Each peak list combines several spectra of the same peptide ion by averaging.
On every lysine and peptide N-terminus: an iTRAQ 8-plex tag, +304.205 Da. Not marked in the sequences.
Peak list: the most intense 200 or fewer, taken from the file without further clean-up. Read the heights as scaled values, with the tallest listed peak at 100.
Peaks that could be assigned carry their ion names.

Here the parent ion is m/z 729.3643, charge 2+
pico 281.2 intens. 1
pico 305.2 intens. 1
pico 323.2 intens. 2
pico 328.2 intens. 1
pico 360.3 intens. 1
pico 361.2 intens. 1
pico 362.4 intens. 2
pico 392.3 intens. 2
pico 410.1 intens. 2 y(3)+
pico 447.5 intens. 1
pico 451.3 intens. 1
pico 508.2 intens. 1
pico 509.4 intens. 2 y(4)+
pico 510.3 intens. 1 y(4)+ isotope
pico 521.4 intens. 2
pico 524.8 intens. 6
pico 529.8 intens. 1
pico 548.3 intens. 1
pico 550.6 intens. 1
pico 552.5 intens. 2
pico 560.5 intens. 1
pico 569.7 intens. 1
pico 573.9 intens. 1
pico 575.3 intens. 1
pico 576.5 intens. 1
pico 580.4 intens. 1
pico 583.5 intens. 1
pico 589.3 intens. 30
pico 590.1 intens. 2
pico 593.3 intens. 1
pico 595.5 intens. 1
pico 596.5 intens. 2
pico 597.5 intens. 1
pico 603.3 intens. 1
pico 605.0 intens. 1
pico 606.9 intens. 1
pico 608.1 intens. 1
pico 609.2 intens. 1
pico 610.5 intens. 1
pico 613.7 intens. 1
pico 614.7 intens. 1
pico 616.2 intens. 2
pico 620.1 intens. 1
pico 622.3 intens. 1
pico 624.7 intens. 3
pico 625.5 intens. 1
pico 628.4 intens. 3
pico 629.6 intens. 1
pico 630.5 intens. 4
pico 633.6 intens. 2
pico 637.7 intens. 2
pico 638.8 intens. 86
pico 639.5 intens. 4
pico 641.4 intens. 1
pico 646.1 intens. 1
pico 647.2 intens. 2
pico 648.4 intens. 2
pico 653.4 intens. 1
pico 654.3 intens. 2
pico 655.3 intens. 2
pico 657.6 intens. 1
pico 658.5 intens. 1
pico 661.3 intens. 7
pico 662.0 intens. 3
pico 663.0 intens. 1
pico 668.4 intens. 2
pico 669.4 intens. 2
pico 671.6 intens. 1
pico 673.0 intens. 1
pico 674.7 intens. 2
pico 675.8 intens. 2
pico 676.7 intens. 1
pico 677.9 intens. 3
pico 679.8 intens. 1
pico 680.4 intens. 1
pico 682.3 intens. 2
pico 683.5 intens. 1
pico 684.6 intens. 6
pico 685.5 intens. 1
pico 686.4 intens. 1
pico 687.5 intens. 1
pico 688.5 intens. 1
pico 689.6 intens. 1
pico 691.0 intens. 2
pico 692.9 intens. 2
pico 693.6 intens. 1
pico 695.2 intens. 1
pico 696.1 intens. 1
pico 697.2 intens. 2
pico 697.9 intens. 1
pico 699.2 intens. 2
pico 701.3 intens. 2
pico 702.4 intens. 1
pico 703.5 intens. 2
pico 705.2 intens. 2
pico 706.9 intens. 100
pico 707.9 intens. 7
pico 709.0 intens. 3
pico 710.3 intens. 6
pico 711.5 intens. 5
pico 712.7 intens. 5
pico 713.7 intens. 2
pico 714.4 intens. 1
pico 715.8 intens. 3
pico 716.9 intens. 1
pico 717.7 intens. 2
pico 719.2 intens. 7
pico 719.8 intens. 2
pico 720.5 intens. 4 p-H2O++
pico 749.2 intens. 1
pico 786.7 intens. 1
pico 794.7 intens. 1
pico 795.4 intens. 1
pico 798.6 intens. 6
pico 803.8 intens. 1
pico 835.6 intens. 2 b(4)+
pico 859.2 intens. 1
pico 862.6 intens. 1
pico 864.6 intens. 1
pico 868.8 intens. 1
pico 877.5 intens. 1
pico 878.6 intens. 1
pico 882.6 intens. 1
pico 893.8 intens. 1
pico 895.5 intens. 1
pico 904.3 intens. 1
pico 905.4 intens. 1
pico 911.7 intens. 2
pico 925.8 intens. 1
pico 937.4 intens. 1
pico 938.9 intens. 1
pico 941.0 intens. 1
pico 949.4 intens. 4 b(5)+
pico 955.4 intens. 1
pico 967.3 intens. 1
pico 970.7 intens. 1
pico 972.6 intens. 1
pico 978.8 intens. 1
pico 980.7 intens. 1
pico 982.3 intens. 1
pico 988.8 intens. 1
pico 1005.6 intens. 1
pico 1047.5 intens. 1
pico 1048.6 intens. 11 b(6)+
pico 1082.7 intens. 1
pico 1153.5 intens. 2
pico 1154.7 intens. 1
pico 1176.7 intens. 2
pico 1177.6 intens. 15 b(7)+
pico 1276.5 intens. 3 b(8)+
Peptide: SEQWNVEVY (confidence 65%); AEQW(ox)NVEVY (confidence 20%)
Another sequence also explains some of the peaks.

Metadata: In terms of species, the sample is from Arabidopsis thaliana. Fragmentation: CID. The fragment scans are low resolution (about ±0.5 m/z).